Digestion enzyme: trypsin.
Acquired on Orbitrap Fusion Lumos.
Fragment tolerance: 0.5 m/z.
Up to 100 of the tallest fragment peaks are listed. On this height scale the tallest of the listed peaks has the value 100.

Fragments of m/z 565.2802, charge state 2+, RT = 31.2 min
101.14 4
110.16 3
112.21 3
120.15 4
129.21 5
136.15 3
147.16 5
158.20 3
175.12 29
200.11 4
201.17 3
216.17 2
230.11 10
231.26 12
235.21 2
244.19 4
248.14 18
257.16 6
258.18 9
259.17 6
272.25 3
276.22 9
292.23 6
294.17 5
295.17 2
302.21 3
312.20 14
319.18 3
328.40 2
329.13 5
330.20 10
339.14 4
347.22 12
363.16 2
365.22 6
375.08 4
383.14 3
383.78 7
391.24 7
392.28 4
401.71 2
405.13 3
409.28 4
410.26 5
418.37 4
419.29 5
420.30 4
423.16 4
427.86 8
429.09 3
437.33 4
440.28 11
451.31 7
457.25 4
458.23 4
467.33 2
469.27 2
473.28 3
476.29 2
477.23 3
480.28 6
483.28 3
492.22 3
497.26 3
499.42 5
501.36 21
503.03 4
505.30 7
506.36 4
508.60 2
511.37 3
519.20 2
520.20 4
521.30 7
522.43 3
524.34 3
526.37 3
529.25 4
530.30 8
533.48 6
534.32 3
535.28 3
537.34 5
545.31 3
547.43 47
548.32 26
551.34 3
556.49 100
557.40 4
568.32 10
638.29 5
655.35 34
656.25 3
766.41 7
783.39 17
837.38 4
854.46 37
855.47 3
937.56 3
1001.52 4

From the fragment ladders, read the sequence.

Precursor at m/z 565.2802 and 2+, hence neutral mass 1128.546 Da.

The y series is read from the C-terminus and starts from water plus a proton (19.018):
y1 175.12: +156.10 = R
y2 312.20: +137.08 = H
y3 440.28: +128.08 = K/Q
y4 568.32: +128.04 = K/Q
y5 655.35: +87.03 = S
y6 783.39: +128.04 = K/Q
y7 854.46: +71.07 = A
y8 1001.52: +147.06 = F
From the end of the y ladder to the whole peptide (MH+): 128.03 = K/Q

b ions, from the N-terminus, starting at a proton (1.007):
b2 276.22: +275.21 = a gap that fits C(+57.02) + D, or F + K/Q, or K/Q + M(+15.99) (order open)
b3 347.22: +71.00 = A

Result: QFAQSQQHR, 1128.542 Da (calculated). These steps cannot tell K from Q.

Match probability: 99%
Ions assigned: y1 +R at 175.12; y2 +H at 312.20; y3 +Q at 440.28; y4 +Q at 568.32; y5 +S at 655.35; y6 +Q at 783.39; y7 +A at 854.46; y7++ at 427.86; y8 +F at 1001.52; y8++ at 501.36; b2 +QF at 276.22; b3 +A at 347.22; y2-H2O at 294.17; y4-NH3 at 551.34; y5-NH3 at 638.29; y6-NH3 at 766.41; y7-NH3 at 837.38; b2-H2O at 258.18; b3-H2O at 329.13; b3-NH3 at 330.20; b4-H2O at 457.25; b4-NH3 at 458.23; b5-NH3 at 545.31; a1 at 101.14; a2 at 248.14; a3 at 319.18; precursor-H2O++ at 556.49; imm. H at 110.16; imm. F at 120.15; y5 13C at 656.25; y7 13C at 855.47